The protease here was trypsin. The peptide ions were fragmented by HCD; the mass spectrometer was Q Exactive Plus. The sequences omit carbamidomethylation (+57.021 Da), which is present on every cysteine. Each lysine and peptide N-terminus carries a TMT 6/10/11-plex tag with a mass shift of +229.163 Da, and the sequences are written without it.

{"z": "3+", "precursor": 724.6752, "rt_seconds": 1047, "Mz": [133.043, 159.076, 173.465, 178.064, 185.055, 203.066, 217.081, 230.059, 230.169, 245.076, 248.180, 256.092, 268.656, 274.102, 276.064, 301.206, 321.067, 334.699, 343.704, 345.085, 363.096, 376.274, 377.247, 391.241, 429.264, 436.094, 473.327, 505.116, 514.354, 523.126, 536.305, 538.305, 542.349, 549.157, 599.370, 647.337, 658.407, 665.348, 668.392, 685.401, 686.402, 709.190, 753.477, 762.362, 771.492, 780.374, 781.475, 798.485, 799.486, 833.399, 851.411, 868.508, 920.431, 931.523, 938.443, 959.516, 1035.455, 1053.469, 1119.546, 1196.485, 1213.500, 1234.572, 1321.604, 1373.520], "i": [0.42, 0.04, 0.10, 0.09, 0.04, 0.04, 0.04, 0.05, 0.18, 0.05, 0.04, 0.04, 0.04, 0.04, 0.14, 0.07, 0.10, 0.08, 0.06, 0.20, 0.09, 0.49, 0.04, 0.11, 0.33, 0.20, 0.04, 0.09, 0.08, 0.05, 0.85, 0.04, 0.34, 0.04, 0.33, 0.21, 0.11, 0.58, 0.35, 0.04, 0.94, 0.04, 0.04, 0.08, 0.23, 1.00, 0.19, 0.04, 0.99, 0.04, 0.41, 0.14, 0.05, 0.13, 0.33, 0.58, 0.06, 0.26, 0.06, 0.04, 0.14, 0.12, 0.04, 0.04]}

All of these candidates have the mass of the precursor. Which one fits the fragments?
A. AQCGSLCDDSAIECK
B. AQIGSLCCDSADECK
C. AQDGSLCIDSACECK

AQIGSLCCDSADECK, listed as B. Matched b and y ions: 6 for A, 20 for B and 6 for C.

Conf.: 99%
Peak annotations: 376.27 -> y1 | 536.31 -> y2 | 268.66 -> y2^2 | 665.35 -> y3 | 780.37 -> y4 | 851.41 -> y5 | 938.44 -> y6 | 1053.47 -> y7 | 1213.50 -> y8 | 1373.52 -> y9 | 301.21 -> b1 | 429.26 -> b2 | 542.35 -> b3 | 599.37 -> b4 | 686.40 -> b5 | 799.49 -> b6 | 959.52 -> b7 | 1119.55 -> b8 | 1234.57 -> b9 | 1321.60 -> b10 | 647.34 -> y3-H2O | 762.36 -> y4-H2O | 833.40 -> y5-H2O | 920.43 -> y6-H2O | 1035.46 -> y7-H2O | 668.39 -> b5-H2O | 781.48 -> b6-H2O | 514.35 -> a3 | 658.41 -> a5 | 771.49 -> a6 | 931.52 -> a7 | 159.08 -> internal-SA | 185.06 -> internal-DS-H2O | 203.07 -> internal-DS | 217.08 -> internal-DE-CO | 245.08 -> internal-DE | 256.09 -> internal-DSA-H2O | 274.10 -> internal-DSA | 276.06 -> internal-CD | 321.07 -> internal-CC | 345.09 -> internal-CDS-H2O | 363.10 -> internal-CDS | 436.09 -> internal-CCD | 523.13 -> internal-CCDS | 133.04 -> imm(C(cam)) | 230.17 -> whole tag